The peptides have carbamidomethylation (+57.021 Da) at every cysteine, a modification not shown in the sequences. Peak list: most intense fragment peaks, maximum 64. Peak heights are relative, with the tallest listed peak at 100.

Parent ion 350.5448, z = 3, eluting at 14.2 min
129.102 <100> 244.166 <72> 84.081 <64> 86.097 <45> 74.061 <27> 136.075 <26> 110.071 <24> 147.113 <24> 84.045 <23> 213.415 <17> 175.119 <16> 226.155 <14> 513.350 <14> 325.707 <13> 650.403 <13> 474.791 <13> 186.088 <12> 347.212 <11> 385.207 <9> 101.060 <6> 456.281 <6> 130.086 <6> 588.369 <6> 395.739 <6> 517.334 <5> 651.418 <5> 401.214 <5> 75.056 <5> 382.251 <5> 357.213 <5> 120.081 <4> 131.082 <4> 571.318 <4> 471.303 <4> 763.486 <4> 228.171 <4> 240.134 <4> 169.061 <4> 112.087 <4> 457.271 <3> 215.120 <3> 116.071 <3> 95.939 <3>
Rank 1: TGQLHIRPK
Estimated confidence: 0.99
Modifications: none | Calculated monoisotopic mass: 1048.6142 Da | Explained intensity: 74% | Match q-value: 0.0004 | Measured neutral mass: 1048.613 Da | Stretches of unproven order: G2-Q3, I6-R7
Assignments:
129.102 <100>(y1-H2O) 244.166 <72>(y2) 84.081 <64>(imm(K-NH3)) 86.097 <45>(imm(L/I)) 74.061 <27>(y1^2) 136.075 <26>(?) 110.071 <24>(imm(H)) 147.113 <24>(y1) 84.045 <23>(imm(Q-NH3)) 213.415 <17>(?) 175.119 <16>(?) 226.155 <14>(y2-H2O) 513.350 <14>(y4) 325.707 <13>(y5^2) 650.403 <13>(y5) 474.791 <13>(y8^2) 186.088 <12>(internal GQ) 347.212 <11>(?) 385.207 <9>(?) 101.060 <6>(?) 456.281 <6>(?) 130.086 <6>(y1-NH3) 588.369 <6>(?) 395.739 <6>(?) 517.334 <5>(?) 651.418 <5>(?) 401.214 <5>(?) 75.056 <5>(?) 382.251 <5>(y6^2) 357.213 <5>(?) 120.081 <4>(?) 131.082 <4>(a2) 571.318 <4>(?) 471.303 <4>(?) 763.486 <4>(y6) 228.171 <4>(?) 240.134 <4>(?) 169.061 <4>(?) 112.087 <4>(imm(R-NH3)) 457.271 <3>(?) 215.120 <3>(?) 116.071 <3>(?) 95.939 <3>(?)

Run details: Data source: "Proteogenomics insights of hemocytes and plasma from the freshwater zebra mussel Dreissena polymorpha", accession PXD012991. Sampled organism(s): Dreissena polymorpha. The sample was digested using trypsin. The peptides were measured on Q Exactive.